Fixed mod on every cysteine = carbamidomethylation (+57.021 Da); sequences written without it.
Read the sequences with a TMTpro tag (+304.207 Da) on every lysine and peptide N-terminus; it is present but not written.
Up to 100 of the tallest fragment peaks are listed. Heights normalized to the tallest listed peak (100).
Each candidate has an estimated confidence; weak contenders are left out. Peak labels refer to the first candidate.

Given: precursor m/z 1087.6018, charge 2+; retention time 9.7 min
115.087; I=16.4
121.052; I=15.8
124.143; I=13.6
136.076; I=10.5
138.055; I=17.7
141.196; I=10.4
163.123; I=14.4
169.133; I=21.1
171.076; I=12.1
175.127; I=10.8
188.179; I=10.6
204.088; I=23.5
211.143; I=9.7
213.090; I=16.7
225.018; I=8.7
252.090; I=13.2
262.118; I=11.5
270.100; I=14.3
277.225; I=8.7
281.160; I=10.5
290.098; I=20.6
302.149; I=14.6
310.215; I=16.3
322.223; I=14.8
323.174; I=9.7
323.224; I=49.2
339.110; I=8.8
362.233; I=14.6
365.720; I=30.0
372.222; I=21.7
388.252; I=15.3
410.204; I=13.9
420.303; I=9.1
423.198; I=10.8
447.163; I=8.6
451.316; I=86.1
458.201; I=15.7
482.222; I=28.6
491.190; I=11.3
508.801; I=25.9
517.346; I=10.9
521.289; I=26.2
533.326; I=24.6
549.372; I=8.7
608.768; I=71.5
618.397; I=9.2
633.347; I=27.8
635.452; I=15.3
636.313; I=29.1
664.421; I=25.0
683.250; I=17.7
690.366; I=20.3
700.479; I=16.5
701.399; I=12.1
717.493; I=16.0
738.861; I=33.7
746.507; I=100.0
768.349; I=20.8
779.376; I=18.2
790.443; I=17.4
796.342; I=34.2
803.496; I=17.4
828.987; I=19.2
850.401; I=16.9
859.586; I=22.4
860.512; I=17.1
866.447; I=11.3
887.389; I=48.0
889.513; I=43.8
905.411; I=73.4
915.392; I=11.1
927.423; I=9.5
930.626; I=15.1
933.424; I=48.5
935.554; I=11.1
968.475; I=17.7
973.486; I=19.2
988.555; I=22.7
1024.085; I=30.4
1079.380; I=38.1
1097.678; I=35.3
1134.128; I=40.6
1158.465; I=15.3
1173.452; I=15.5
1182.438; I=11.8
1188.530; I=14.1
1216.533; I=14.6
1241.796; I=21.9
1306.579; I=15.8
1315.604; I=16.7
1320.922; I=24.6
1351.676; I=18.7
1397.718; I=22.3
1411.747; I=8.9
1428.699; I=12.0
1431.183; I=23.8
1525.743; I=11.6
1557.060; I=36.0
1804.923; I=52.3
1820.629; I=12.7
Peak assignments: y1 +K 451.316, y4 +PVV 746.507, y5 +L 859.586, y8 +PWV 1241.796, b2 +TD 521.289, b3 +D 636.313, b4 +C 796.342, b5 +H 933.424, b7 +PW 1216.533, b7^2+ 608.768, b8 +V 1315.604, b9 +L 1428.699, b10 +P 1525.743, b5-H2O 915.392, a4 768.349, a5 905.411
Proposed peptide: TDDCHPWVLPVVK
Probability correct: 0.99
Mods: only the fixed ones | Formula: C87[13C]14H158N20[15N]4O26S | Calculated monoisotopic mass: 2173.1851 Da | Precursor mass error: +1.8 ppm | Intensity explained: 28% | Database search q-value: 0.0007 | Protein: Aspartate aminotransferase, cytoplasmic (GOT1, P17174) | Organism: Homo sapiens | Precursor neutral mass: 2173.189 Da | Order not fixed by the main ion series: T1-D2, P6-W7

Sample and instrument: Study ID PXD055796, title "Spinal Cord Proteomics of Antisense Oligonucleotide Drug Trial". The biological source of the sample is Homo sapiens. Conditions of this sample: run type: fraction series; material: spinal cord tissue; extract: high-pH reversed-phase peptide fraction; fraction: 06. Protease: trypsin. Fragmentation by HCD; spectra measured on Orbitrap Astral.